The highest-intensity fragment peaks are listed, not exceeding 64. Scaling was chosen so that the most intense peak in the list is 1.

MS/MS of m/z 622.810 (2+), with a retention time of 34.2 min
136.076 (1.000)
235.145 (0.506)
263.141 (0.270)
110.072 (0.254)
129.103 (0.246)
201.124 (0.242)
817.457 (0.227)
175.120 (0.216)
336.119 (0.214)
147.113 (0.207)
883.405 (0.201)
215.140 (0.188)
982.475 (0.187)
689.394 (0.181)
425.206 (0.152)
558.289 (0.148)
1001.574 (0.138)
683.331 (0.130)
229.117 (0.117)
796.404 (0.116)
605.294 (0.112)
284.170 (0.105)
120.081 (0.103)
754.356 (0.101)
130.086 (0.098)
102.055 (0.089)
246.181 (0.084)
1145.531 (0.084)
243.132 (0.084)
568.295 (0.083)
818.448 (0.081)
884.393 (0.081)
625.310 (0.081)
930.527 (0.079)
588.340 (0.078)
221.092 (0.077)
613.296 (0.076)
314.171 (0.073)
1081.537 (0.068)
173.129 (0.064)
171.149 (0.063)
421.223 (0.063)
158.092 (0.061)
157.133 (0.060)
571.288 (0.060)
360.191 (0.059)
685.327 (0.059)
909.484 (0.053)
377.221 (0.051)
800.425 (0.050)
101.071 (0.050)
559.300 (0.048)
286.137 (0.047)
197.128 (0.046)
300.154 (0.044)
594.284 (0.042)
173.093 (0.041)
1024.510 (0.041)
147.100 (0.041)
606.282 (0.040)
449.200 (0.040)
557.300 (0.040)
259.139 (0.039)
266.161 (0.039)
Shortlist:
  YGDLLDFHHK | secure, 99%
Mods: none | Cleavages seen: 9 of 9 | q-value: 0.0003 | Neutral mass: 1243.605 Da | Residues whose order the peaks leave open: none
Peak assignments: 110.072 immonium H; 120.081 immonium F; 129.103 y1-H2O; 130.086 y1-NH3; 136.076 immonium Y; 147.113 y1; 221.092 b2; 266.161 y2-H2O; 284.170 y2; 286.137 internal GDL; 336.119 b3; 421.223 y3; 449.200 b4; 568.295 y4; 683.331 y5; 796.404 y6; 909.484 y7; 1024.510 y8; 1081.537 y9

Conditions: Material from Saccharomyces cerevisiae was analysed. The peptides come from proteins digested with trypsin. Dissociation method: HCD.